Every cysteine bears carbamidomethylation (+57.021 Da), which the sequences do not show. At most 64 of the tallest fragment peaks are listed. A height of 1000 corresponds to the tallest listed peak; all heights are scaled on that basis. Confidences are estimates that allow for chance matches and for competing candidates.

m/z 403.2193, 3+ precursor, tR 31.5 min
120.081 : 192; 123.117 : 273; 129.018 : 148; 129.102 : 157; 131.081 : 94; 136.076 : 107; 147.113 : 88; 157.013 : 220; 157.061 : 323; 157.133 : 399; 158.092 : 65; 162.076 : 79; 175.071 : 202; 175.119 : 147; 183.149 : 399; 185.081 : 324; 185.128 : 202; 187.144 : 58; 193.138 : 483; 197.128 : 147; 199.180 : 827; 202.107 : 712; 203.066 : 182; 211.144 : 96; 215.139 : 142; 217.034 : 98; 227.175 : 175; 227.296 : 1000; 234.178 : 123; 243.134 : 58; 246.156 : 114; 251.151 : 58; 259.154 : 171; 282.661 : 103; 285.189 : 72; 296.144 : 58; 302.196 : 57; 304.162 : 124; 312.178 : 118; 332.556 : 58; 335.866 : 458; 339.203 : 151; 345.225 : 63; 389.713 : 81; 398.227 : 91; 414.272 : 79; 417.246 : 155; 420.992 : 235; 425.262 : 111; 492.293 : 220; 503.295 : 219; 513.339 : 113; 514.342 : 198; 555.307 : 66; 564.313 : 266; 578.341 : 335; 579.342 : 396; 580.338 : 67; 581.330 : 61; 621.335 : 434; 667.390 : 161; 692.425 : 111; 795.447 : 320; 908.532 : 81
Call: SDPIQLEIHR [0.90]
Modifications: none | Formula: C52H86N16O17 | Precursor mass error: +0.3 ppm | Share of listed intensity explained: 17%
Peak annotations: 335.866: y8+++, 795.447: y6, 503.295: y8++, 175.071: a2, 203.066: b2, 667.390: y5, 175.119: y1, 312.178: y2, 425.262: y3, 398.227: y6++, 389.713: y6-NH3++, 908.532: y7, 158.092: y1-NH3

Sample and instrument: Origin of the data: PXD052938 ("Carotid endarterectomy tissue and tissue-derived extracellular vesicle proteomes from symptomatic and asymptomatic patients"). Species: Homo sapiens. The proteins underwent trypsin digestion. Tandem mass spectra were obtained on Orbitrap Exploris 480 by means of HCD fragmentation.